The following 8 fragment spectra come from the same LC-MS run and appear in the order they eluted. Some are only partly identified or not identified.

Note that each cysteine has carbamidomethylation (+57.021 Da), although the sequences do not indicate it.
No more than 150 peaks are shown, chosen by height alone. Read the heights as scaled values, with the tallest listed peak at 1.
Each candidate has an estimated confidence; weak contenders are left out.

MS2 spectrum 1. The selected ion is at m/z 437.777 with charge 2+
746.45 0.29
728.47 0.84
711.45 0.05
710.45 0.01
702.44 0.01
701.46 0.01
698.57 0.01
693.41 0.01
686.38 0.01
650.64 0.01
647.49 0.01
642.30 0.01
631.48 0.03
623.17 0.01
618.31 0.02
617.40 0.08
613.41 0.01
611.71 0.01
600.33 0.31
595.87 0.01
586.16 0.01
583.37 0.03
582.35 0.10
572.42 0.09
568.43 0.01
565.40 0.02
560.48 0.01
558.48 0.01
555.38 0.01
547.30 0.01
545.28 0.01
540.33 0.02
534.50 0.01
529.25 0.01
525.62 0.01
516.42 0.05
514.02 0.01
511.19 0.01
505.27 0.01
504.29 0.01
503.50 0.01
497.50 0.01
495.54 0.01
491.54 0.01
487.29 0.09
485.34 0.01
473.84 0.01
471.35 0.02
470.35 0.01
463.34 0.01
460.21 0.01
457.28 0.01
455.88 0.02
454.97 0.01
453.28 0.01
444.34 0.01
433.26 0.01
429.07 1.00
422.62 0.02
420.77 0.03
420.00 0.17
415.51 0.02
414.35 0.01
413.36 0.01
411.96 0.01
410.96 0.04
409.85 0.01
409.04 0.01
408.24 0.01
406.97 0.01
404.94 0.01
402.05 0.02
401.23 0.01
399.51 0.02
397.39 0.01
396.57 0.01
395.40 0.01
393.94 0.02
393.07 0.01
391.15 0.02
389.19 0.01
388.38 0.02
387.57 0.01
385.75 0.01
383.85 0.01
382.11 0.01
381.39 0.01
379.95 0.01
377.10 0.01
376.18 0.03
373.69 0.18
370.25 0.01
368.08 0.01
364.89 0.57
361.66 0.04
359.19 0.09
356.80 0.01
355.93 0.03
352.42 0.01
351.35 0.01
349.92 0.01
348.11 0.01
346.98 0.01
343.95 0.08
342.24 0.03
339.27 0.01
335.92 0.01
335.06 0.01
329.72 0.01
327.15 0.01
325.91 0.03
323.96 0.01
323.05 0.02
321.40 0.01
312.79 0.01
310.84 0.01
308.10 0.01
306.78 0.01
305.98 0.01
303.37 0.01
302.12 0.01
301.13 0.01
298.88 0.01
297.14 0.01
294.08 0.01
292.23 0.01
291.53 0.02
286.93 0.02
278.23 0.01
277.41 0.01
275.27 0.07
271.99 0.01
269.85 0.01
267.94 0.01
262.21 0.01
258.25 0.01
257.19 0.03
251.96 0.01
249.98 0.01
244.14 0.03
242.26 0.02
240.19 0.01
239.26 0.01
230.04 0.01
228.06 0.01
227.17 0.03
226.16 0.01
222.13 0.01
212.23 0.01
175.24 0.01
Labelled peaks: no assignments
Proposed sequence: unidentified

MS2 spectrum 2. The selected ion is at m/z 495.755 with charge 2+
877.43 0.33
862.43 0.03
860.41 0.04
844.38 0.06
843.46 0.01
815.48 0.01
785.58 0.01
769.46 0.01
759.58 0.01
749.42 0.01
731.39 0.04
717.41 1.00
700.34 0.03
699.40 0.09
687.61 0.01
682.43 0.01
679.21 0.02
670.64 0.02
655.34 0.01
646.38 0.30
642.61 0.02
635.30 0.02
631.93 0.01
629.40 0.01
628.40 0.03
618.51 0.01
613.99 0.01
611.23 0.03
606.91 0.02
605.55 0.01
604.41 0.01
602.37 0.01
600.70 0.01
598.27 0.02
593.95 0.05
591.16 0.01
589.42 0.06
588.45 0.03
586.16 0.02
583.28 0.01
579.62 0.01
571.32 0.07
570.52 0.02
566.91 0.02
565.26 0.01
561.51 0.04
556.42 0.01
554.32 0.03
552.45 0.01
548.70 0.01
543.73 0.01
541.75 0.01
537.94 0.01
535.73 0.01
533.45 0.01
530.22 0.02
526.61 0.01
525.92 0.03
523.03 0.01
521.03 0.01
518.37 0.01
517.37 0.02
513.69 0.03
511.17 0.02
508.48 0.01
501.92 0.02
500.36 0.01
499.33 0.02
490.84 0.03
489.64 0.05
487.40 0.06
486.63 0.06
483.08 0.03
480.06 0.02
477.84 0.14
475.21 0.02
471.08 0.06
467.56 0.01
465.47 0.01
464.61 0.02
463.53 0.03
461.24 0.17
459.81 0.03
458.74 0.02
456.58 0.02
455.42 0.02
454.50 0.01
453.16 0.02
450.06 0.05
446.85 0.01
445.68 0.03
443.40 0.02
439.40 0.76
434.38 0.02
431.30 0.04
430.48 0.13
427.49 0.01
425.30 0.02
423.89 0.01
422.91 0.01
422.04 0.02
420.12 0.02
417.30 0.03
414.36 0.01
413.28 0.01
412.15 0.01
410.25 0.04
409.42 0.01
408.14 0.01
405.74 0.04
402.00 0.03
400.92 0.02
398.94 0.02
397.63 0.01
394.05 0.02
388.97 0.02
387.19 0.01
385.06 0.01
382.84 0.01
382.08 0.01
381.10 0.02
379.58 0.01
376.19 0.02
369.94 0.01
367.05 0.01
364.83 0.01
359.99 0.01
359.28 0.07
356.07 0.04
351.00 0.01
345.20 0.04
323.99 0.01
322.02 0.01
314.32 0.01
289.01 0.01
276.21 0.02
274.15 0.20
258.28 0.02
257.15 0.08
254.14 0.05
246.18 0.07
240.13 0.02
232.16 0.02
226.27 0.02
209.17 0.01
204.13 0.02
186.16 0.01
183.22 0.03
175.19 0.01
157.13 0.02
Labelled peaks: 246.18 (a2), 274.15 (b2), 276.21 (y2), 345.20 (b3), 430.48 (y8-H2O²⁺), 439.40 (y8²⁺), 461.24 (y4), 571.32 (y5-H2O), 589.42 (y5), 628.40 (y6-H2O), 629.40 (y6-H2O isotope), 646.38 (y6), 699.40 (y7-H2O), 717.41 (y7), 844.38 (b8), 860.41 (y8-NH3), 877.43 (y8)
Proposed sequence: LCAGKGQEK
Match confidence: strong

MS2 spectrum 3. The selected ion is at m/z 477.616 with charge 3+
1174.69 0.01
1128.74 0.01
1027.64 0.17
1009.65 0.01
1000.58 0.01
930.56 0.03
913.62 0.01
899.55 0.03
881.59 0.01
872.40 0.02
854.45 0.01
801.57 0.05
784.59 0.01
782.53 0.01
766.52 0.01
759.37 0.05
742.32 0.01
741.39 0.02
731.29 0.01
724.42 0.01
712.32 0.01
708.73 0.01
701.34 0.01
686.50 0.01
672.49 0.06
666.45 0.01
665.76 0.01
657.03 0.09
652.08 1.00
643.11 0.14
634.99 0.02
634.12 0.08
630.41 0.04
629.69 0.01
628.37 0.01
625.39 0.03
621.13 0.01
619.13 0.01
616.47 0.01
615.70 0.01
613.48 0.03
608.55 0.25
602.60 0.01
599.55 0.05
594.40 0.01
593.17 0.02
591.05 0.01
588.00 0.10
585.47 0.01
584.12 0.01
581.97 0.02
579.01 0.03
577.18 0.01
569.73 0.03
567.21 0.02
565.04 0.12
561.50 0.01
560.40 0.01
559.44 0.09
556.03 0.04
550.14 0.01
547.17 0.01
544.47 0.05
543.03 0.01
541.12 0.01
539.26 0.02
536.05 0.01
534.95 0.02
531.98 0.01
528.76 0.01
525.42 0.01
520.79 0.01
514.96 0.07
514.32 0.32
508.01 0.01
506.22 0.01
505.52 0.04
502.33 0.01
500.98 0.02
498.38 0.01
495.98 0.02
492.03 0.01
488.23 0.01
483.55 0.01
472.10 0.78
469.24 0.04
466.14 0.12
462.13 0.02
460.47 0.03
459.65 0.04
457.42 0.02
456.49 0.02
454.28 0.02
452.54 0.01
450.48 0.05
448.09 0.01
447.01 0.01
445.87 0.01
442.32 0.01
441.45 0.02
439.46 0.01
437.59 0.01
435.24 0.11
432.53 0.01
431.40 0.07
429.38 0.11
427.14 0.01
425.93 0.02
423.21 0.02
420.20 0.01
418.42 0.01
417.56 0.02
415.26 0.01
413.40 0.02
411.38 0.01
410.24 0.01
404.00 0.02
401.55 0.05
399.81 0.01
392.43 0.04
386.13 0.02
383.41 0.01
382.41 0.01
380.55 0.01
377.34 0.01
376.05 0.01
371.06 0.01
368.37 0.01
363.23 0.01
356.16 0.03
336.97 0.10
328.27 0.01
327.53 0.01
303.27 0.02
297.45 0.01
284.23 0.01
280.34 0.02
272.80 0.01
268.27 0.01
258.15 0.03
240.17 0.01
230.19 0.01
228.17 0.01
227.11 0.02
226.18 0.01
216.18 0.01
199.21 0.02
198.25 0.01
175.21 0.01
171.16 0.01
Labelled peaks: no assignments
Proposed sequence: unidentified

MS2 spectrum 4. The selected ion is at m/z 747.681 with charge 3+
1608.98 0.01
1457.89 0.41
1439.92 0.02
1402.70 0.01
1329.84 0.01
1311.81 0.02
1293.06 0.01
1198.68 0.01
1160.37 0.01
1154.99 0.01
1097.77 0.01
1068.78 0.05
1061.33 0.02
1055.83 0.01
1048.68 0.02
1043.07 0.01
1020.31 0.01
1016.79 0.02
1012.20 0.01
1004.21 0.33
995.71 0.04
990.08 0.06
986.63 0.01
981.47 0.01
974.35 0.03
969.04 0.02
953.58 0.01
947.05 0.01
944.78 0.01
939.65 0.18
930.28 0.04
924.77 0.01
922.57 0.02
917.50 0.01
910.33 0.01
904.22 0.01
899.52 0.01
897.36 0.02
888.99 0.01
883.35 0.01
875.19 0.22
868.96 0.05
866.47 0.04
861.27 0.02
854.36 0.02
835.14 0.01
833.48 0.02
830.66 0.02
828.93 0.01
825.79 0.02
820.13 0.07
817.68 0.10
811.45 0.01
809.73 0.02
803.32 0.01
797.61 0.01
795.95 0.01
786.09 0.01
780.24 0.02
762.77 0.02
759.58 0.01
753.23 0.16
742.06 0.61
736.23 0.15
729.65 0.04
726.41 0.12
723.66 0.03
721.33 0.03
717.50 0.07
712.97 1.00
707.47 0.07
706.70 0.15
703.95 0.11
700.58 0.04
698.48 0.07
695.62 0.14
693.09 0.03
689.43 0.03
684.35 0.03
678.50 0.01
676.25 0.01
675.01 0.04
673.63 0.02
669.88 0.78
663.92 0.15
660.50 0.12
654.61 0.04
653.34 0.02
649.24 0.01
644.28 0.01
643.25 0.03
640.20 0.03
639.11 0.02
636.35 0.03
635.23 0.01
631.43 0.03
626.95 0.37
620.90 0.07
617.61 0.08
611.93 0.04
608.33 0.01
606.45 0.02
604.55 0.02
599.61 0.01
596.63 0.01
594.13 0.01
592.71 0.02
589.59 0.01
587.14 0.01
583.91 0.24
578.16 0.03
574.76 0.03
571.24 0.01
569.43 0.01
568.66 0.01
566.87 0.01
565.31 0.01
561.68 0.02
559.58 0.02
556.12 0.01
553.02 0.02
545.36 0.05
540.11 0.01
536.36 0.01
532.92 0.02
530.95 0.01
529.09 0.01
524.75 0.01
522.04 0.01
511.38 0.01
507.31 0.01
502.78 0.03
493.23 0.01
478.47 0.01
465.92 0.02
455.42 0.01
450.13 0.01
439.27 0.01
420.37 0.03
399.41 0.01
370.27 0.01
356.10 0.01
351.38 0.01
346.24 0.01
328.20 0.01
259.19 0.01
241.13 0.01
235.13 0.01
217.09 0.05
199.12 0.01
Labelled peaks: no assignments
Proposed sequence: not identified

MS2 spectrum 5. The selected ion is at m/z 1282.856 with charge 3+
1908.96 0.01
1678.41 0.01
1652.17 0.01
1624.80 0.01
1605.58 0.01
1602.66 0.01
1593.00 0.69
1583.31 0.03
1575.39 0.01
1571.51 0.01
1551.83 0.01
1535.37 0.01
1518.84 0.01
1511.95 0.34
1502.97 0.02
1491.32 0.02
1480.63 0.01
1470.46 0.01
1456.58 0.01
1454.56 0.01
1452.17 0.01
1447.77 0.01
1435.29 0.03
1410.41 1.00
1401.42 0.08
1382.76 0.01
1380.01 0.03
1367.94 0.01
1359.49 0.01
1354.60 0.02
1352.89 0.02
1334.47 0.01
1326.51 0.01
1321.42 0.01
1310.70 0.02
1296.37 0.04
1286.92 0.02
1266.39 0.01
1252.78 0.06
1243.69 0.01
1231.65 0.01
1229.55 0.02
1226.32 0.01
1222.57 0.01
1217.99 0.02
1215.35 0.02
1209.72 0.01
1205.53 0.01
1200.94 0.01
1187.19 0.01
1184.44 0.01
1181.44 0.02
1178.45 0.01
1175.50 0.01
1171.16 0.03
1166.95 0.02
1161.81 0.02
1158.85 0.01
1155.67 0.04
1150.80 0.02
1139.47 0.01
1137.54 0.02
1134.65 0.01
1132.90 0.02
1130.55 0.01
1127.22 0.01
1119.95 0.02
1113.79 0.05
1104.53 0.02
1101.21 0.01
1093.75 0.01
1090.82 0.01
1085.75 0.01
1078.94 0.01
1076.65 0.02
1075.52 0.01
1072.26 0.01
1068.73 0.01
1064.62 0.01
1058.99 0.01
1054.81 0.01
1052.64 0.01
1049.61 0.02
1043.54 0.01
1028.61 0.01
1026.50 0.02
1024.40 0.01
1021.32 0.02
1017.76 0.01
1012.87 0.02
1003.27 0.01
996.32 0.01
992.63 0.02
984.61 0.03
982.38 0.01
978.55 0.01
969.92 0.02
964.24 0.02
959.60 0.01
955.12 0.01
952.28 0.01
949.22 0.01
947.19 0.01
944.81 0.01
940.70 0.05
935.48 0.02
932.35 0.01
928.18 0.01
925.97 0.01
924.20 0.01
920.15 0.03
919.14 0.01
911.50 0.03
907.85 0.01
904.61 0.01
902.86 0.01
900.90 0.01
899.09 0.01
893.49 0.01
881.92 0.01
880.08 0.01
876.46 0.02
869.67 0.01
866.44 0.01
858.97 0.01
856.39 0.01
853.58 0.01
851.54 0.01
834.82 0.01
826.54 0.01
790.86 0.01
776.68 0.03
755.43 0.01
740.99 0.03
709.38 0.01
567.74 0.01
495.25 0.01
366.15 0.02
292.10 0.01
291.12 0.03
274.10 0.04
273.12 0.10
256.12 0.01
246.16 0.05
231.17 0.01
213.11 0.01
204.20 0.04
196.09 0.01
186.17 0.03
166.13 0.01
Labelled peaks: no assignments
Proposed sequence: unidentified

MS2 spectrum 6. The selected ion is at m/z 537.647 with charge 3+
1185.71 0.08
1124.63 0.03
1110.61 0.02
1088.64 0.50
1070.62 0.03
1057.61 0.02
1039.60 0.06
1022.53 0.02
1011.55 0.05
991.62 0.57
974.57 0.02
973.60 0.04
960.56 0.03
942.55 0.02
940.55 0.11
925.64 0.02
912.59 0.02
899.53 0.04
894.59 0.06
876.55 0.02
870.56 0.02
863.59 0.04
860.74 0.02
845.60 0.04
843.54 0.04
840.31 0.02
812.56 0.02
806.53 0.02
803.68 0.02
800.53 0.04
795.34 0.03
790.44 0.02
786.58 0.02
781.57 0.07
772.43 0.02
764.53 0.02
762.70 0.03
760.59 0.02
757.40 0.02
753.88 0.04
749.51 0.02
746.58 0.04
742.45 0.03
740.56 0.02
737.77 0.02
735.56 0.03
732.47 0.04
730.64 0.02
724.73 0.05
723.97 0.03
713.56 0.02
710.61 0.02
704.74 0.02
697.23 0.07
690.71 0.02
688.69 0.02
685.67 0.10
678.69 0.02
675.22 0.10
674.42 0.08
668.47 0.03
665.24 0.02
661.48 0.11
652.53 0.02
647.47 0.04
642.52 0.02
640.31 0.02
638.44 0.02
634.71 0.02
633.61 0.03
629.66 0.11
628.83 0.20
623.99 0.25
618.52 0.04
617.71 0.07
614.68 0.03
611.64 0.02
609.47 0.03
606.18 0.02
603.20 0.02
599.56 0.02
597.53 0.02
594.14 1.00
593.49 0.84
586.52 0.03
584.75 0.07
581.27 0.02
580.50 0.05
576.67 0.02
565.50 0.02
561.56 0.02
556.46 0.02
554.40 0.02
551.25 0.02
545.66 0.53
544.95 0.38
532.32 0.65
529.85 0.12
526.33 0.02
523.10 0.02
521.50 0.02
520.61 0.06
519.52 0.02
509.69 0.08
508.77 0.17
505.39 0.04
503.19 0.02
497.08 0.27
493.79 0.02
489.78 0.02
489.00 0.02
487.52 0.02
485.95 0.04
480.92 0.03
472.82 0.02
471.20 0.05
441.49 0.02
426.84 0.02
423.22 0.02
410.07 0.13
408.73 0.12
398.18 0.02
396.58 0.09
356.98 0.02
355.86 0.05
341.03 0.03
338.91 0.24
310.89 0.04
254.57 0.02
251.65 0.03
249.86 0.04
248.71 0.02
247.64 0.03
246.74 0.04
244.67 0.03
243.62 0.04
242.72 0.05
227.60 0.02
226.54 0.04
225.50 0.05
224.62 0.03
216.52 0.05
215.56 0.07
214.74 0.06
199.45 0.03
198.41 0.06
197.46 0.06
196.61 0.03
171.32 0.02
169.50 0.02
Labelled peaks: 544.95 (y9²⁺), 593.49 (y10²⁺), 628.83 (y11²⁺), 674.42 (b12-H2O²⁺), 675.22 (b12-NH3²⁺), 685.67 (y12²⁺), 781.57 (y6), 894.59 (y7), 991.62 (y8), 1088.64 (y9), 1185.71 (y10)
Proposed sequence: QLLAPPPLYRSEVK
Match confidence: very strong
Taxon: Pogona vitticeps

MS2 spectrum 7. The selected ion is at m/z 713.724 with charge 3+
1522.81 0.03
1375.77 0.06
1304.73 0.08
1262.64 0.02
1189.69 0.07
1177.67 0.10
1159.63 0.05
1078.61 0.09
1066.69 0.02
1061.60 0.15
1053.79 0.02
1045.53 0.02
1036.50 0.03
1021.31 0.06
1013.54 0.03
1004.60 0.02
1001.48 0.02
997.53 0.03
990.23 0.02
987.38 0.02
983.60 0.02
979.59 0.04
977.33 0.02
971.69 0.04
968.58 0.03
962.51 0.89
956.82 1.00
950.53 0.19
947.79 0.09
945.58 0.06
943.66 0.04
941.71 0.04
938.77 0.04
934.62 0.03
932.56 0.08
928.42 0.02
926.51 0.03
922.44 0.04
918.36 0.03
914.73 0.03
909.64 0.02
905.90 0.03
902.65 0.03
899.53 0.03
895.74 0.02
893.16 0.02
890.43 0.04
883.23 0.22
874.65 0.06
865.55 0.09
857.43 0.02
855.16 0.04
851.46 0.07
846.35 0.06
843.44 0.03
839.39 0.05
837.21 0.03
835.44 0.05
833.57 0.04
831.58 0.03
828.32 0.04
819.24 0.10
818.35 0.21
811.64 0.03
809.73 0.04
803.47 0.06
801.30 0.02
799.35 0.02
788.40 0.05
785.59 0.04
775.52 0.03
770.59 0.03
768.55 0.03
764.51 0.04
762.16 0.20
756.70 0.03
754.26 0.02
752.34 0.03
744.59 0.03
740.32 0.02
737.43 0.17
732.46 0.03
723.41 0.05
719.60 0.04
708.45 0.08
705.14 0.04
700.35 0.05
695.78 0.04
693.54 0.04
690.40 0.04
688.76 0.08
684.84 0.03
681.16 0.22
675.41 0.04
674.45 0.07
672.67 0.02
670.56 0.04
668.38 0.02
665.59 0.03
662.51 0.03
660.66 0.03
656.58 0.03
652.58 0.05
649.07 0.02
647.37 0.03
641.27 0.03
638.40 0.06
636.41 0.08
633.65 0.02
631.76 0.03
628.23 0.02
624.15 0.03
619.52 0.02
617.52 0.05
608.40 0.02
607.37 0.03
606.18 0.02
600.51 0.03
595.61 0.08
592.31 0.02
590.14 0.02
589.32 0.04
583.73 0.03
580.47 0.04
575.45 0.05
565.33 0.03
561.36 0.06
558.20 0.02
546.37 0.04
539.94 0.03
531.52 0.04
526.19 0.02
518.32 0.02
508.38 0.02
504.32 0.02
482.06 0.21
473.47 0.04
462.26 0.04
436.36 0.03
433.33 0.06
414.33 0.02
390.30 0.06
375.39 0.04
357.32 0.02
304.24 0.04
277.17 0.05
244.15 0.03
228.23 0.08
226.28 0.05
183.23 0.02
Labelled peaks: no assignments
Proposed sequence: none found

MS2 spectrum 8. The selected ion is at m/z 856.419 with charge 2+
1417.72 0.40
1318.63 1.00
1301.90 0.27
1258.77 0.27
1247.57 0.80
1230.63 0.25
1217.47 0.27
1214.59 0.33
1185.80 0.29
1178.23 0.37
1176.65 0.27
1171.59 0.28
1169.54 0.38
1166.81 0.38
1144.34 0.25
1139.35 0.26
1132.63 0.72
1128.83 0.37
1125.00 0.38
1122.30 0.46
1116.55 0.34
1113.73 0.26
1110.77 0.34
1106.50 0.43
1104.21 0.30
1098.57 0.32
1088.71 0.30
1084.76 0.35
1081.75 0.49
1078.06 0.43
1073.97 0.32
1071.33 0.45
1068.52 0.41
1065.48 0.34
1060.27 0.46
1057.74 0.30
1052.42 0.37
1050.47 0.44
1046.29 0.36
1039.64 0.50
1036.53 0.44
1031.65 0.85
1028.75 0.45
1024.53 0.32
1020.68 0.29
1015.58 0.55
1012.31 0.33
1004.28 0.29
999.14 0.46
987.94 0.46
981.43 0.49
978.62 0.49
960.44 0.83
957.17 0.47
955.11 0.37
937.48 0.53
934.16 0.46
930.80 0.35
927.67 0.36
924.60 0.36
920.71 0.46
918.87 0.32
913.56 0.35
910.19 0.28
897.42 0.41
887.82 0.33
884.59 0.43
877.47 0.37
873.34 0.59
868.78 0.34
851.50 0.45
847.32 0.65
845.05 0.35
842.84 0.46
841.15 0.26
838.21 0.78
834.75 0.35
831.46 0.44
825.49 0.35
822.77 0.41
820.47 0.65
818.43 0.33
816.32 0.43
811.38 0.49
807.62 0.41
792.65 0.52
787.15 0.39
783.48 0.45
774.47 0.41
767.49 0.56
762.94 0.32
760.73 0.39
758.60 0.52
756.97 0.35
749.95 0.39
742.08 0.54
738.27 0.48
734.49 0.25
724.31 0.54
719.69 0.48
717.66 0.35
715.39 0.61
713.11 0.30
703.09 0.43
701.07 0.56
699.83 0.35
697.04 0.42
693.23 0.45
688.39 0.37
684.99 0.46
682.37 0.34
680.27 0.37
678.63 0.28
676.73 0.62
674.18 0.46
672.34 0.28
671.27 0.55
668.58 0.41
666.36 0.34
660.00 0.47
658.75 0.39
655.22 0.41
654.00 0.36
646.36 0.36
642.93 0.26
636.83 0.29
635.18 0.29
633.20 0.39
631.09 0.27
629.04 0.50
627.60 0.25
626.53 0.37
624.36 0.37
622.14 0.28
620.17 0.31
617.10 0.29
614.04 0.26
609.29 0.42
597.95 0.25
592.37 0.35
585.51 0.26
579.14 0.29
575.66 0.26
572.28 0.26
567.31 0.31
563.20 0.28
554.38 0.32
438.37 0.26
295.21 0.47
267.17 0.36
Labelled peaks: 267.17 (a2), 295.21 (b2), 734.49 (b7-H2O), 847.32 (prec-H2O²⁺), 873.34 (y8), 960.44 (y9), 1031.65 (y10), 1132.63 (y11), 1230.63 (y12-NH3), 1247.57 (y12), 1318.63 (y13), 1417.72 (y14)
Proposed sequence: FFVADTASEALEAANR
Match confidence: weak

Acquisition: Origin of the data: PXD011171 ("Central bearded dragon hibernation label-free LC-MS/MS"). Sample from Pogona vitticeps. Digest: trypsin. The peptides were measured on Orbitrap Fusion Lumos. Fragment masses are of low resolution, good to about 0.5 m/z.